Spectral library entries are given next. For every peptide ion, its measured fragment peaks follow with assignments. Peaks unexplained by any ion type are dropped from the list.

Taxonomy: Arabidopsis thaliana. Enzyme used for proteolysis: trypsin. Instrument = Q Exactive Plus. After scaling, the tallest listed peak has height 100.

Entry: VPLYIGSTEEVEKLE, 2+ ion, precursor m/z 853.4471
m=136.076 h=40 "imm(Y)"
m=169.134 h=54 "a2"
m=183.149 h=42 "PL-28 internal"
m=197.128 h=94 "b2"
m=211.144 h=81 "PL internal"
m=240.134 h=62 "EK-18 internal"
m=258.145 h=18 "EK internal"
m=261.144 h=27 "y2"
m=310.212 h=61 "b3"
m=374.208 h=94 "PLY internal"
m=389.240 h=51 "y3"
m=445.282 h=51 "a4"
m=473.276 h=70 "b4"
m=487.291 h=41 "PLYI internal"
m=518.283 h=30 "y4"
m=558.365 h=29 "a5"
m=586.362 h=27 "b5"
m=803.916 h=27 "y14^2"
m=976.495 h=22 "y8"
m=1063.523 h=22 "y9"
m=1089.545 h=49 "b10"
m=1120.537 h=100 "y10"
m=1188.615 h=23 "b11"
m=1233.620 h=77 "y11"
m=1317.663 h=33 "b12"
m=1396.696 h=59 "y12"
m=1509.771 h=30 "y13"
Posterior probability: 0.99

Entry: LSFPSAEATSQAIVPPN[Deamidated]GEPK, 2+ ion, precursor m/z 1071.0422
m=201.123 h=2 "b2"
m=244.165 h=9 "y2"
m=310.142 h=2 "PPN[Deamidated] internal"
m=330.183 h=2 "b3-18"
m=385.172 h=6 "PSAE internal"
m=430.229 h=6 "y4"
m=456.209 h=4 "PSAEA internal"
m=496.206 h=8 "PPN[Deamidated]GE internal"
m=545.258 h=17 "y5"
m=557.253 h=2 "PSAEAT internal"
m=642.311 h=10 "y6"
m=721.350 h=12 "y7-18"
m=739.362 h=100 "y7"
m=838.429 h=12 "y8"
m=886.438 h=2 "b9-18"
m=897.442 h=2 "y18^2"
m=970.996 h=2 "y19^2"
m=1172.556 h=2 "b12-18"
m=1190.564 h=3 "b12"
m=1237.644 h=4 "y12"
m=1338.707 h=3 "y13"
m=1402.724 h=3 "b14"
m=1409.749 h=4 "y14"
m=1793.873 h=3 "y18"
Posterior probability: 0.98

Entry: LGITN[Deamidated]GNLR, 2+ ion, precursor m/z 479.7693
m=74.061 h=5 "imm(T)"
m=86.097 h=100 "imm(L/I)"
m=143.118 h=5 "a2"
m=171.113 h=7 "b2"
m=175.119 h=7 "y1"
m=187.144 h=4 "IT-28 internal"
m=215.138 h=3 "IT internal"
m=459.268 h=13 "y4"
m=574.294 h=13 "y5"
m=675.342 h=31 "y6"
m=788.425 h=4 "y7"
m=845.449 h=16 "y8"
Posterior probability: 0.99

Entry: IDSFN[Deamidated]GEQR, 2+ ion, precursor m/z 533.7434
m=84.045 h=8 "imm(E-18)"
m=86.097 h=100 "imm(L/I)"
m=102.055 h=6 "imm(E)"
m=120.081 h=20 "imm(F)"
m=175.119 h=12 "y1"
m=201.123 h=21 "a2"
m=207.113 h=24 "SF-28 internal"
m=229.118 h=32 "b2"
m=235.108 h=7 "SF internal"
m=298.139 h=7 "b3-18"
m=303.177 h=11 "y2"
m=316.150 h=11 "b3"
m=489.241 h=28 "y4"
m=604.268 h=48 "y5"
m=751.338 h=14 "y6"
m=838.368 h=38 "y7"
m=953.393 h=25 "y8"
Posterior probability: 0.99